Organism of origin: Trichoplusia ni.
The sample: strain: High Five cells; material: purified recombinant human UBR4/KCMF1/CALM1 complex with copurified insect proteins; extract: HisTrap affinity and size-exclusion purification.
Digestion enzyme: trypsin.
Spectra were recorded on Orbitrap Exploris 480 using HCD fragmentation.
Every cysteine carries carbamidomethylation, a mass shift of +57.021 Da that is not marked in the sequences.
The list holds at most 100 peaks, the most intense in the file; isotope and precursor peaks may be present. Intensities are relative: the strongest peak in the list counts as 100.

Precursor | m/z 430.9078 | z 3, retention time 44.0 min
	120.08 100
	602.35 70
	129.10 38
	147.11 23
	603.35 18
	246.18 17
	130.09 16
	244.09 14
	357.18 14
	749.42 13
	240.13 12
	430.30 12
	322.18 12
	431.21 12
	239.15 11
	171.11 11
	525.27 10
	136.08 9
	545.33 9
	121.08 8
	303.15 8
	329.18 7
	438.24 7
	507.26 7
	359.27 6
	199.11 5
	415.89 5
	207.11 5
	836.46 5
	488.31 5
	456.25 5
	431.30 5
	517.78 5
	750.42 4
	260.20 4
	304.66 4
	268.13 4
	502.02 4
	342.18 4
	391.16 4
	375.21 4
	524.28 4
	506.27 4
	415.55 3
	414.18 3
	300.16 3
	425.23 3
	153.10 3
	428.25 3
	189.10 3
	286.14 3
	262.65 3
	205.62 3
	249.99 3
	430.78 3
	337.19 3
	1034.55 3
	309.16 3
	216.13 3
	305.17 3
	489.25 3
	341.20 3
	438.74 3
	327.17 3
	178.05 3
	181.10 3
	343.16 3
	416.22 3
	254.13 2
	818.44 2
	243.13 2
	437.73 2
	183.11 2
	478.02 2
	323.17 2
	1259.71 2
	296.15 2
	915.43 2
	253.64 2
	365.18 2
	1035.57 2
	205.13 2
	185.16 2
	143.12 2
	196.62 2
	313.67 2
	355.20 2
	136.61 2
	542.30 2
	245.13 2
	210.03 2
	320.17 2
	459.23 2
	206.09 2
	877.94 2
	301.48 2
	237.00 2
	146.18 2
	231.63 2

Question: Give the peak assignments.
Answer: y1 (147.11), y2 (246.18), y3 (359.27), y4 (488.31), y5 (545.33), y6 (602.35), y7 (749.42), y7^2+ (375.21), y8 (836.46), y10 (1034.55), y10^2+ (517.78), b5 (542.30), y1-H2O (129.10), y1-NH3 (130.09), y8-H2O (818.44), b2-H2O (239.15), b2-NH3 (240.13), b2-H2O^2+ (120.08), b3-NH3 (337.19), b4-NH3 (438.24), b5-H2O (524.28), b5-NH3 (525.27), b5-H2O^2+ (262.65), b7-NH3^2+ (365.18), precursor-NH3^3+ (425.23), internal PT-CO (171.11), internal PT-H2O (181.10), internal PT (199.11), internal EI (243.13), internal GGE (244.09), internal PTS-H2O (268.13), internal PTS (286.14), internal GEI (300.16), internal GGEI (357.18), internal FGGE (391.16), y6 isotope (603.35), y7 isotope (750.42)

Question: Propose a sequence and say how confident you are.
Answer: QKPTSFGGEIVK, 99%

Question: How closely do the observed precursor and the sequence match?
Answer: Expected m/z 430.9066; deviation +2.8 ppm.